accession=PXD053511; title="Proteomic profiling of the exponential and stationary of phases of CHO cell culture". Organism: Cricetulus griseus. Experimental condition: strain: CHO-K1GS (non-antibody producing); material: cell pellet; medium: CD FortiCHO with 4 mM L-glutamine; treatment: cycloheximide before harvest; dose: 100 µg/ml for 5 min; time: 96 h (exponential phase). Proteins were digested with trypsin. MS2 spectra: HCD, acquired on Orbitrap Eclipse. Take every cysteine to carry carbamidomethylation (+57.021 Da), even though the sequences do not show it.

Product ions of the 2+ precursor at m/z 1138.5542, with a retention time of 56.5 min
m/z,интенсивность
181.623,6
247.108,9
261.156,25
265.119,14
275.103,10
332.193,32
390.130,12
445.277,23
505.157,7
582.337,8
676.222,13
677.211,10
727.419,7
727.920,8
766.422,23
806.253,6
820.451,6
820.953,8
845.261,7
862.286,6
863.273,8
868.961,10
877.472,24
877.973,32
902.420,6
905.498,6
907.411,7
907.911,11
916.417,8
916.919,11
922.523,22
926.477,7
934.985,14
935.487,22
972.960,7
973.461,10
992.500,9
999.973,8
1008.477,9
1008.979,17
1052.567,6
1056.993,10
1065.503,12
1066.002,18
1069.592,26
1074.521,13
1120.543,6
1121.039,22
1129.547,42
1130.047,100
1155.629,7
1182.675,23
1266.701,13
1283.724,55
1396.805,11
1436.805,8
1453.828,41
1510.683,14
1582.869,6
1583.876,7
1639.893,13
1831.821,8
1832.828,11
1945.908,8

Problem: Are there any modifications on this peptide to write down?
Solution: None to report.

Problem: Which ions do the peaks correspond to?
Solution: y2 (261.16), y3 (332.19), y4 (445.28), y5 (582.34), y7 (766.42), y8 (922.52), y9 (1069.59), y10 (1182.68), y11 (1283.72), y12 (1396.81), y13 (1453.83), y13^2+ (727.42), y14 (1582.87), y15 (1639.89), y15^2+ (820.45), y16^2+ (877.47), y17^2+ (934.99), y18^2+ (992.50), b13 (1510.68), b16 (1831.82), b16^2+ (916.42), b17^2+ (972.96), b18^2+ (1008.48), b19^2+ (1065.50), y8-NH3 (905.50), y9-NH3 (1052.57), y11-NH3 (1266.70), y13-NH3 (1436.81), y16-NH3^2+ (868.96), y17-NH3^2+ (926.48), b2-H2O (275.10), b3-H2O (390.13), b4-H2O (505.16), b6-H2O (676.22), b6-NH3 (677.21), b7-NH3 (806.25), b8-H2O (862.29), b8-NH3 (863.27), b16-H2O^2+ (907.41), b16-NH3^2+ (907.91), b18-NH3^2+ (999.97), b19-NH3^2+ (1056.99), a2 (265.12), p-H2O^2+ (1129.55), p-NH3^2+ (1130.05), y13^2+ isotope (727.92), y15^2+ isotope (820.95), y16^2+ isotope (877.97), b16^2+ isotope (916.92), y17^2+ isotope (935.49), b17^2+ isotope (973.46), b18^2+ isotope (1008.98), b19^2+ isotope (1066.00), y14 isotope (1583.88), b16 isotope (1832.83)

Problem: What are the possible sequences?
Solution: EYDDNGEGITLFRPSHLANK
Estimated confidence: 99%

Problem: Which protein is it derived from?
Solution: Protein disulfide-isomerase (Pdia3, Q91Z81), residues 195 to 214 (other genes whose proteins hold it: 2).

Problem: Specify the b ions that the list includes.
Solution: b13, b16, b17, b18 and b19.

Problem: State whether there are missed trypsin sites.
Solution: No.